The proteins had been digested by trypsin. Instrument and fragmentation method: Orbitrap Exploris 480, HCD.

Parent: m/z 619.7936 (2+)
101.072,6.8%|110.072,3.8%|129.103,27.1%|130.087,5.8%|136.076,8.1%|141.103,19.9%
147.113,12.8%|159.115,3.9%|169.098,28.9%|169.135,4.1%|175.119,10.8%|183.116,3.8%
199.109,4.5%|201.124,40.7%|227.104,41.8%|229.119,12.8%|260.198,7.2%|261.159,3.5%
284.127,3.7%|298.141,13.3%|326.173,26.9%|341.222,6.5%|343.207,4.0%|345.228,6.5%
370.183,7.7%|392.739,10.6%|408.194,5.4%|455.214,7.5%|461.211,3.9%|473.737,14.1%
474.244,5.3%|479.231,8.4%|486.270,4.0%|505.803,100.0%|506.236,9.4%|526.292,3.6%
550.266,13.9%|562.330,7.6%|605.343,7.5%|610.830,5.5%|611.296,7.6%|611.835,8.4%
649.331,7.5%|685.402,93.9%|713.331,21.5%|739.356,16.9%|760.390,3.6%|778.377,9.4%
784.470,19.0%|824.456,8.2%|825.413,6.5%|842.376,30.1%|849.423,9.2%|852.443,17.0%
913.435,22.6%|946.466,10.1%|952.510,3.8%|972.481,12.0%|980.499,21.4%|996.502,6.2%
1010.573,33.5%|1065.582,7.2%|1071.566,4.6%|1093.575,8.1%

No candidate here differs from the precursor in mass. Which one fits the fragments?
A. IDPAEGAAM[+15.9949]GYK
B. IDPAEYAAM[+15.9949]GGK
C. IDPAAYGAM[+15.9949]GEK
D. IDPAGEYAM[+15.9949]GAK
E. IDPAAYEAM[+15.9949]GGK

B, sequence IDPAEYAAM[+15.9949]GGK.

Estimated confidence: 0.99
Annotated peaks: 201.12 = a2 | 842.38 = y8 | 129.10 = y1-H2O | 326.17 = b3 | 713.33 = y7 | 550.27 = y6 | 298.14 = internal-PAE | 229.12 = b2 | 147.11 = y1 | 946.47 = y10-CH4SO | 778.38 = y8-CH4SO | 479.23 = y5 | 136.08 = Imm-Y | 649.33 = y7-CH4SO | 130.09 = y1-NH3 | 408.19 = y4 | 486.27 = y6-CH4SO | 284.13 = internal-DPA | 261.16 = y3